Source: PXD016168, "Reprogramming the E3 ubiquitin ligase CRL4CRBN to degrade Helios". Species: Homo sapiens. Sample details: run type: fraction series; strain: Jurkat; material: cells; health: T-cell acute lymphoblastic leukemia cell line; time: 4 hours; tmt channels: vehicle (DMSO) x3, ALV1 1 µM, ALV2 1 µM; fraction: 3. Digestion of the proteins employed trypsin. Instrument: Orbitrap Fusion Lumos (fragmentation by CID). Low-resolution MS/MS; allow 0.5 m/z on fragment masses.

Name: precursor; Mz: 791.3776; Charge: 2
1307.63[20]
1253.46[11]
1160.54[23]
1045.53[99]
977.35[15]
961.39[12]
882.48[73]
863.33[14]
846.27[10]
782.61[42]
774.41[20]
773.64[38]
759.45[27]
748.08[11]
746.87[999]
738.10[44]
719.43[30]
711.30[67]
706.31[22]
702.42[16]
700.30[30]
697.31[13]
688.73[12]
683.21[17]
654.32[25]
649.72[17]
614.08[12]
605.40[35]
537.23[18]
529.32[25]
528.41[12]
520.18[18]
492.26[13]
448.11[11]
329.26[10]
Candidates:
- (tmt)-VYINYYDM(ox)NAA, 0.99
Modifications: a TMT 6/10/11-plex tag on the N-terminus and oxidation on M8
Chemical formula: C69[13C]4H105N14[15N]O22S
Monoisotopic mass: 1580.7384 Da
Protein's organism: Homo sapiens
Observed mass: 1580.741 Da
Peptide ends: one end was not made by the enzyme
Residues whose order the peaks leave open: N9-A11
Identified fragments: 1045.53 b6+ | 882.48 b5+ | 782.61 p-H2O++ | 605.40 b3+ | 700.30 y6+ | 719.43 b4+ | 1160.54 b7+ | 1307.63 b8+ | 702.42 b4-NH3+ | 492.26 b2+ | 329.26 b1+